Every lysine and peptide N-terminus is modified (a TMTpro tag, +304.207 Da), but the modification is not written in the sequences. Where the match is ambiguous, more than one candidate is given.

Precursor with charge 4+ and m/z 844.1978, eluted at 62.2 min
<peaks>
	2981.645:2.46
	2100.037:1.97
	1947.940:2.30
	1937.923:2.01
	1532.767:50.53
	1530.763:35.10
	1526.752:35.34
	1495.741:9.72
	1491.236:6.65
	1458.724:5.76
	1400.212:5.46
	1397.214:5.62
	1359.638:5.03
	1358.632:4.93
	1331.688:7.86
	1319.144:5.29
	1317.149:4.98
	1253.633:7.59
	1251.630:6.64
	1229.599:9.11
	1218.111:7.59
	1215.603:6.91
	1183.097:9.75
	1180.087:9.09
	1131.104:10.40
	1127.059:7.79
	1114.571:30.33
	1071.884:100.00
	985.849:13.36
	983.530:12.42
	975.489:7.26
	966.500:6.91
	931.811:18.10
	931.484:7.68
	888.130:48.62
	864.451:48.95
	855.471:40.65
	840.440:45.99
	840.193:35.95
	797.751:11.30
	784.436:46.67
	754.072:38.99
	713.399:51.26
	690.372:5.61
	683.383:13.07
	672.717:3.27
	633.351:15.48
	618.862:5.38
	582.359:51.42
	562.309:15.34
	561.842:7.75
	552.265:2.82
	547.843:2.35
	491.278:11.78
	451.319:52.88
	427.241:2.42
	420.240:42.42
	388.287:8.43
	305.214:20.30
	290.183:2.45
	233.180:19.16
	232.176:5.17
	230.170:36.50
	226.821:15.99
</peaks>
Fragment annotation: 451.319 is y1 +K, 582.359 is y2 +M, 713.399 is y3 +M, 784.436 is y4 +A, 855.471 is y5 +A, 983.530 is y6 +Q, 1114.571 is y7 +M, 1229.599 is y8 +D, 1358.632 is y9 +E, 420.240 is b1 +D, 491.278 is b2 +A, 562.309 is b3 +A, 633.351 is b4 +A, 690.372 is b5 +G, 561.842 is b6²⁺ +K, 618.862 is b7²⁺ +N, 683.383 is b8²⁺ +E, 672.717 is b11³⁺ +MSK, 754.072 is b13³⁺ +ED, 797.751 is b14³⁺ +M, 840.440 is b15³⁺ +Q, 931.484 is b18³⁺ +AAM, 966.500 is y6-NH3, 1251.630 is b15-NH3²⁺, 305.214 is intact tag, 931.811 is b18³⁺ isotope, 1359.638 is y9 isotope
Best match: DAAAGKNEMSKEDMQAAMMK
Match confidence: 99%
Modifications: only the fixed ones
Elemental formula: C117[13C]28H245N29[15N]8O44S4
Error: -1.0 ppm
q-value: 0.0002
Protein: Peptidyl-prolyl cis-trans isomerase (fkpA, Q6MK44)

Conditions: The specimen is from Bdellovibrio bacteriovorus HD100. The sample: strain: HD100 and K-12 MG1655; material: cell pellet; genotype: wild type; medium: Ca/HEPES buffer. The digesting enzyme was trypsin. Mass spectrometer: Orbitrap Fusion Lumos.